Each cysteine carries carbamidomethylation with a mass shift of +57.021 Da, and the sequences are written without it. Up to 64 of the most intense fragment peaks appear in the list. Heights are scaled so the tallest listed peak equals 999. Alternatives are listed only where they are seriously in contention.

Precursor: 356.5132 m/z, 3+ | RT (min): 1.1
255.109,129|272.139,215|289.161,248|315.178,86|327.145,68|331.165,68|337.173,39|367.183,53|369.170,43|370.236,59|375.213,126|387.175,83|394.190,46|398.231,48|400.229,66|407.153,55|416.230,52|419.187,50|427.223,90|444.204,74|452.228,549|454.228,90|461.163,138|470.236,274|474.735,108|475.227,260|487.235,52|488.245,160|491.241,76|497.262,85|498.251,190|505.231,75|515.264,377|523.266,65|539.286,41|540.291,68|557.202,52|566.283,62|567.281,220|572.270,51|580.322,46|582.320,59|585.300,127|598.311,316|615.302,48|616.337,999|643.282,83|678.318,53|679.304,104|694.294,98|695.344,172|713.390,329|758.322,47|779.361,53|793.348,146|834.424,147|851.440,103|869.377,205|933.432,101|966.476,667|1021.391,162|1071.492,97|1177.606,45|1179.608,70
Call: TDRDKYNR
Assignment confidence: near certain
Theoretical neutral mass: 1066.5156 Da; Error: +2.1 ppm; Share of listed intensity explained: 30%; Bonds covered: 6 of 7; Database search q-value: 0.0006; Order not fixed by the main ion series: N7-R8
Peaks accounted for: 272.14 (y2-NH3), 289.16 (y2), 400.23 (internal RDK), 452.23 (y3), 474.74 (y7-H2O(2+)), 475.23 (y7-NH3(2+)), 580.32 (y4), 678.32 (y5-NH3), 695.34 (y5), 779.36 (b6), 834.42 (y6-NH3), 851.44 (y6), 966.48 (y7)

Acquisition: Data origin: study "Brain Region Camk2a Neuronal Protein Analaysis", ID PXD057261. Source species: Mus musculus. Sample conditions: extract: BONCAT-labelled protein enrichment (DBCO beads). Digestion of the proteins employed trypsin. For these measurements the instrument was timsTOF Pro.